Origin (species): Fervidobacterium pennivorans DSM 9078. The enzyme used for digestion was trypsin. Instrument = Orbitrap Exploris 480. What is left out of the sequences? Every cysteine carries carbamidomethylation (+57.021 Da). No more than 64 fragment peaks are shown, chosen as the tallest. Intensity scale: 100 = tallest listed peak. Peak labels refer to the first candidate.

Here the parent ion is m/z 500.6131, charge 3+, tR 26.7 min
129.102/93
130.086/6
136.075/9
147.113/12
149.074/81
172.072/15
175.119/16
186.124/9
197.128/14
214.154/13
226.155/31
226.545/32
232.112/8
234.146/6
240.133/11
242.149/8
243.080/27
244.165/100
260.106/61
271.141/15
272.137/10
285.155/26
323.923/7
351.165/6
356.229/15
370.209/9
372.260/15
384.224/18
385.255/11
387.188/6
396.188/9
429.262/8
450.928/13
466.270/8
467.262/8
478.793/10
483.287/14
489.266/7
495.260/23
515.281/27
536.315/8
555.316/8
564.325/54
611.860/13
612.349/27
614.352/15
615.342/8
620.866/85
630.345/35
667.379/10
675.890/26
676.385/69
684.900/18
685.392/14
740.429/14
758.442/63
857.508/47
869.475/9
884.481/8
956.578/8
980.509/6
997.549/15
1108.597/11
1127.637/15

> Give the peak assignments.
129.102 y1-H2O, 130.086 y1-NH3, 147.113 y1, 172.072 int(GN), 226.155 y2-H2O, 232.112 a2, 242.149 y4-H2O²⁺, 243.080 b2-NH3, 244.165 y2, 260.106 b2, 271.141 int(GNV), 285.155 int(LGN), 370.209 int(GNVV), 372.260 y3, 384.224 int(LGNV), 387.188 int(KEE), 429.262 y7²⁺, 478.793 y8²⁺, 515.281 int(KEEK), 555.316 y10-H2O²⁺, 564.325 y10²⁺, 611.860 y11-H2O²⁺, 612.349 y11-NH3²⁺, 620.866 y11²⁺, 630.345 y5, 675.890 y12-H2O²⁺, 676.385 y12-NH3²⁺, 684.900 y12²⁺, 740.429 y6-H2O, 758.442 y6, 857.508 y7, 956.578 y8, 1127.637 y10

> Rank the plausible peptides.
  MQLGNVVKEEKPK (secure, 99%)

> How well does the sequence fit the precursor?
m/z calculated: 500.6132. Resulting error: -0.2 ppm.

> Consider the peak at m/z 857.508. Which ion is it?
Peak m/z 857.508 -> y7: the last 7 residues (VKEEKPK), charge 1+.

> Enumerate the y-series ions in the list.
y1, y2, y3, y5, y6, y7, y8, y10, y11 and y12.